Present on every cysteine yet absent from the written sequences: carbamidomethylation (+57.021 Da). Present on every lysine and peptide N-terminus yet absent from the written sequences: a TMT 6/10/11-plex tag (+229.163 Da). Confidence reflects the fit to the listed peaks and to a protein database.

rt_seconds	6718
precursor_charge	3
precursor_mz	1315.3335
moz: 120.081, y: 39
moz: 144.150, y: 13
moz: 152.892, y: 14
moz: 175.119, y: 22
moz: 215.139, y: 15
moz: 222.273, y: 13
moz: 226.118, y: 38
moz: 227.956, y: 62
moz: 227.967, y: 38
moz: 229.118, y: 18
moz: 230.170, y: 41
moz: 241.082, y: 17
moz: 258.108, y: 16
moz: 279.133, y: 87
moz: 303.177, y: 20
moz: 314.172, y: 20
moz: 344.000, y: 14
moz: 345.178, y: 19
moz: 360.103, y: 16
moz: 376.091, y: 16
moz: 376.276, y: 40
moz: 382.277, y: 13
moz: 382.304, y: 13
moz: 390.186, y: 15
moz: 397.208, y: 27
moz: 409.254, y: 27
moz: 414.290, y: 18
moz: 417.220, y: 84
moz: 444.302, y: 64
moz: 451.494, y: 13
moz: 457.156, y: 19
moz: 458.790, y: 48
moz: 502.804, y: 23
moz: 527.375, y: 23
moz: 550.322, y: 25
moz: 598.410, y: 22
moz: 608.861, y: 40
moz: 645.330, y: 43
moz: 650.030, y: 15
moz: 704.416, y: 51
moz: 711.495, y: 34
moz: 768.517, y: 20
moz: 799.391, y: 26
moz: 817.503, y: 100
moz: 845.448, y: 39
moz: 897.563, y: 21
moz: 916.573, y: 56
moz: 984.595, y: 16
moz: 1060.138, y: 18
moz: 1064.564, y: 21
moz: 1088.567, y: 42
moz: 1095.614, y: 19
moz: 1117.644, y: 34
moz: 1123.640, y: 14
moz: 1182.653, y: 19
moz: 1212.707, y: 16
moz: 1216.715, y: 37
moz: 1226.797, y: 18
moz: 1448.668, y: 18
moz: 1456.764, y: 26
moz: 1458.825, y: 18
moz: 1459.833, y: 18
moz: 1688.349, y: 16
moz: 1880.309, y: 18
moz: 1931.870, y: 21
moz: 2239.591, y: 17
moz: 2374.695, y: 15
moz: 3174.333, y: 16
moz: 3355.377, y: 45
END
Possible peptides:
1. TLPYLVSNVIELLDVDPQEEEDDGSVTVLDNQR (90%)
Elemental formula: C168[13C]4H276N41[15N]O63 | Precursor mass error: -0.1 ppm | Matched intensity: 36% | Protein: Tat-binding protein-1 (Rpt5, Q9XZC3) | Residues: 78-110 | Stretches of unproven order: T1-L2, P3-Y4, S7-N8, I10-E11, L12-D23, G24-V26, T27-V28, L29-D30
Annotation: 175.12 = y(1), 303.18 = y(2), 417.22 = y(3), 645.33 = y(5), 845.45 = y(7), 1088.57 = y(10), 444.30 = b(2), 704.42 = b(4), 817.50 = b(5), 916.57 = b(6), 1117.64 = b(8), 1216.72 = b(9), 1458.83 = b(11), 345.18 = int(GSVT), 360.10 = int(EDD), 230.17 = whole tag, 1459.83 = b(11) M+1

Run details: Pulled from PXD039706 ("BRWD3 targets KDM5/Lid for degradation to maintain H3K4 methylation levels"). organism=Drosophila melanogaster. Experimental condition: material: embryos; time: 18-24 h after egg laying; extract: anti-HA immunoprecipitation; mixed conditions: BRWD3-HA IP and Oregon-R control IP, 3 replicates each. The digestion used trypsin. Instrument: Orbitrap Fusion, HCD.